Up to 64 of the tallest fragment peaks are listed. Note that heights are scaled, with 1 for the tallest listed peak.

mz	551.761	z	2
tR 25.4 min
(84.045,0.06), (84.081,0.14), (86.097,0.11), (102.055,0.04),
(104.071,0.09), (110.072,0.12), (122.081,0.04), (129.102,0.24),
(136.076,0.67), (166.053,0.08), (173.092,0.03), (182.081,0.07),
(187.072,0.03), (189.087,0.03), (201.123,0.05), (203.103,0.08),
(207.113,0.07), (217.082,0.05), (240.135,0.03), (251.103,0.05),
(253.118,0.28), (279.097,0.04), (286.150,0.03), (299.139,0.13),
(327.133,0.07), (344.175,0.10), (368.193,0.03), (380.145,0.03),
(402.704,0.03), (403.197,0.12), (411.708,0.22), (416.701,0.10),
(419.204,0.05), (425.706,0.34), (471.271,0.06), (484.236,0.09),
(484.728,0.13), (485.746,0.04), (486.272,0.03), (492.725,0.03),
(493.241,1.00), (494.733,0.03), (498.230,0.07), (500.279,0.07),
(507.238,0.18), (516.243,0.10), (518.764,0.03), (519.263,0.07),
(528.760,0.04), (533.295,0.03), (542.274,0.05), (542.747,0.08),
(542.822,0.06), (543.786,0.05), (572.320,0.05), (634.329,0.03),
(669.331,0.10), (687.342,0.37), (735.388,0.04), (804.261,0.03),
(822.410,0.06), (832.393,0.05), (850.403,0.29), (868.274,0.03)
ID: REGKTDYYA
Conf.: 99%
Calculated monoisotopic mass: 1101.5091 Da | Cleavages seen: 6 of 8 | From protein: Large ribosomal subunit protein uL18 (RPL5, P46777) | Location: 24-32 | Precursor neutral mass: 1101.507 Da
Explained peaks:
mz,ion
253.118,y2
286.150,b2
471.271,b4
572.320,b5
687.342,b6
344.175,b6^2
850.403,b7
425.706,b7^2
507.238,b8^2
669.331,b6-H2O
832.393,b7-H2O
416.701,b7-H2O^2
498.230,b8-H2O^2
822.410,a7
380.145,int. TDY
84.045,E-H2O immonium
84.081,K-NH3 immonium
102.055,E immonium
136.076,Y immonium

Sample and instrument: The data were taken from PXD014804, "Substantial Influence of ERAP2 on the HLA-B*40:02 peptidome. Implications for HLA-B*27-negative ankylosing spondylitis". The sample originates from Homo sapiens. Sample conditions: strain: HMy2.C1R transfected with HLA-B*40:02; material: B lymphoblastoid cells; extract: HLA class I-bound peptides (W6/32 immunoaffinity, acid elution). The peptides were analyzed without enzymatic digestion. The peptide ions were fragmented by HCD; the mass spectrometer was Q Exactive.